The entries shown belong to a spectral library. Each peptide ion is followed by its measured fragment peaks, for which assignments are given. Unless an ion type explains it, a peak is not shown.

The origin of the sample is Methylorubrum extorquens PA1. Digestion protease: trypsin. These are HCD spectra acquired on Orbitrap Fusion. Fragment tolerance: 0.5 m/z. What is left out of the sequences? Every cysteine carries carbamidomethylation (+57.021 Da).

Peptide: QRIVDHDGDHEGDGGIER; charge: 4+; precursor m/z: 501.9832
110.2	227	immonium H
175.2	221	y1
432.8	307	b7++
434.8	431	b11+++
461.4	137	b8++
474.2	274	y4
485.3	185	y9++
497.6	999	p-H2O++++
513.3	148	y5-H2O
518.9	548	b9++
531.3	644	y5
571.4	329	y11++
587.6	259	b10++
612.3	345	b5
613.4	162	b5 isotope
628.7	299	y12++
703.4	573	y7
704.4	155	y7 isotope
766.5	207	b14++
832.5	211	y8
Confidence in the match: confident, 99%

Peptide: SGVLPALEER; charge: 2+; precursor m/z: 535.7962
175.1	95	y1
226.1	66	b3-H2O
244.0	832	b3
304.1	76	y2
357.4	307	b4 or y6++
617.5	58	y5
714.4	999	y6
715.4	342	y6 isotope
827.5	158	y7
828.5	66	y7 isotope
Confidence in the match: confident, 99%

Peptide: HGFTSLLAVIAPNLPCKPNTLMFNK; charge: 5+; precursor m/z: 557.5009
147.1	170	y1
167.2	126	a2
378.7	151	b7++
408.2	97	y3
463.9	241	b9++
512.2	243	b5-H2O
530.2	247	b5
539.4	137	y4
625.4	175	b6-H2O
643.4	634	b6
644.2	176	b6 isotope
675.4	999	y11++
756.5	314	b7
827.5	318	b8
828.6	103	b8 isotope
837.6	366	y14++
873.0	300	y15++
926.7	249	b9
946.5	94	y8-H2O
964.6	518	y8
965.5	141	y8 isotope
1349.8	150	y11
1350.9	96	y11 isotope
Confidence in the match: confident, 99%

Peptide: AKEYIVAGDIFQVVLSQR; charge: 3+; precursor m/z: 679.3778
120.2	336	immonium F
136.2	373	immonium Y
175.1	327	y1
286.1	235	y2-NH3
390.3	674	y3
503.3	903	y4
602.4	916	y5
603.4	173	y5 isotope
605.4	227	b5
656.1	172	y17+++
701.6	999	y6
829.5	499	y7
832.6	285	b8
947.6	300	b9
976.5	225	y8
Confidence in the match: confident, 99%